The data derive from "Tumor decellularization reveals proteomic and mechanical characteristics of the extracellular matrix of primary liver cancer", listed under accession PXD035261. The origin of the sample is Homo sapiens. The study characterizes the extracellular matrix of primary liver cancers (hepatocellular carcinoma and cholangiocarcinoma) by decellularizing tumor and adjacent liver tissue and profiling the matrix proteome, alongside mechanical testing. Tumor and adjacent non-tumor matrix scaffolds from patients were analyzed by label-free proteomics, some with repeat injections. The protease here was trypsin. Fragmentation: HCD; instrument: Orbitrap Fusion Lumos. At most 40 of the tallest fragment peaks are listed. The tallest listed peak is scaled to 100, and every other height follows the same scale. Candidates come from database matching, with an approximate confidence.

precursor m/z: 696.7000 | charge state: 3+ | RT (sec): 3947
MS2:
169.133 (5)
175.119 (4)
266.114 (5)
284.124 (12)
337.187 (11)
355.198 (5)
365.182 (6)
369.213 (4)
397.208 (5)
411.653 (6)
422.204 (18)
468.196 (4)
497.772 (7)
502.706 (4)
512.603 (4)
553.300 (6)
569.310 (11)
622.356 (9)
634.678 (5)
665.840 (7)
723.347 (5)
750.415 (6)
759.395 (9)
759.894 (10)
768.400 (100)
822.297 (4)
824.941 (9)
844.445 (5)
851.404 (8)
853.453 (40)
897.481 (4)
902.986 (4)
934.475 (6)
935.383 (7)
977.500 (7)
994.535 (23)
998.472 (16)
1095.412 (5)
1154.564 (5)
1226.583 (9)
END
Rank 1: EGPVGLP(ox)GIDGRP(ox)GPIGP(ox)AGAR [0.20]; alternatively EGPVGLP(ox)GIDGRP(ox)GP(ox)IGPAGAR [0.20]; alternatively none of these [0.60]
Fragment ions (first sequence): 768.40 = y16^2, 853.45 = y18^2, 422.20 = b5-H2O, 284.12 = b3, 569.31 = y12^2, 759.89 = y16-H2O^2 iso1, 759.40 = y16-H2O^2, 824.94 = y17^2, 553.30 = b6, 365.18 = b4-H2O, 355.20 = int. IGP(ox)A, 634.68 = y20^3, 266.11 = b3-H2O, 844.45 = y18-H2O^2, 902.99 = y19^2, 175.12 = y1